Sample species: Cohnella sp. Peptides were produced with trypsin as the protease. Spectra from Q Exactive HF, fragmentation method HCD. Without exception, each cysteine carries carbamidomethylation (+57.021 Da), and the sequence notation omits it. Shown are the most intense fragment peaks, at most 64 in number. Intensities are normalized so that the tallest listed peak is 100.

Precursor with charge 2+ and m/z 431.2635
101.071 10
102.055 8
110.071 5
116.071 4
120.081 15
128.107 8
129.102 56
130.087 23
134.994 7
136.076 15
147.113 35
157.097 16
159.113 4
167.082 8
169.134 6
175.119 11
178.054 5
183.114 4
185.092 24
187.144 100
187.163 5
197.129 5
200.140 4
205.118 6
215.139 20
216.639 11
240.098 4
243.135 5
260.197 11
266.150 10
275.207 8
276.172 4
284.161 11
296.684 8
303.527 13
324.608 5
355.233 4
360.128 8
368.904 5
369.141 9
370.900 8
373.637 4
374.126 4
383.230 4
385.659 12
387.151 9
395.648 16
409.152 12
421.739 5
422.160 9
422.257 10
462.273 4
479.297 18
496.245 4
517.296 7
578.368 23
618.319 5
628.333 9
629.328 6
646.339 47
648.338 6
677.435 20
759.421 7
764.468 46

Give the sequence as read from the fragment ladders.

The precursor sits at m/z 431.2635 with charge 2+, so the neutral mass is 860.512 Da.

y series, C-terminal end first, starting from the mass of water plus a proton (19.018):
y1 147.113: +128.095 = K
y2 275.207: +128.094 = K
y4 479.297: +204.090 = a gap that may be F + G (this step gives no order)
y5 578.368: +99.071 = V
y6 677.435: +99.067 = V
y7 764.468: +87.033 = S
Step from the last y ion to MH+: 97.05 = P

Starting from a proton (1.007), the b series reads from the N-terminus:
b2 185.092: +184.085 = a gap that may be P + S (this step gives no order)
b3 284.161: +99.069 = V
b4 383.230: +99.069 = V

Result: PSVV<gap 204.090>KK, incomplete where a mass is shown.

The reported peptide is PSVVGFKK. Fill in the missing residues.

204.090 Da is GF, whose residues add up to 204.090.
Its calculated mass is 860.512 Da, and the precursor gives 860.512.

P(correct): 0.99
Labelled peaks: 147.113 y_1 +K, 275.207 y_2 +K, 479.297 y_4 +GF, 578.368 y_5 +V, 677.435 y_6 +V, 764.468 y_7 +S, 185.092 b_2 +PS, 284.161 b_3 +V, 383.230 b_4 +V, 129.102 y_1-18, 130.087 y_1-17, 462.273 y_4-17, 167.082 b_2-18, 266.150 b_3-18, 157.097 a_2, 355.233 a_4, 422.257 parent-18^2+, 120.081 imm. F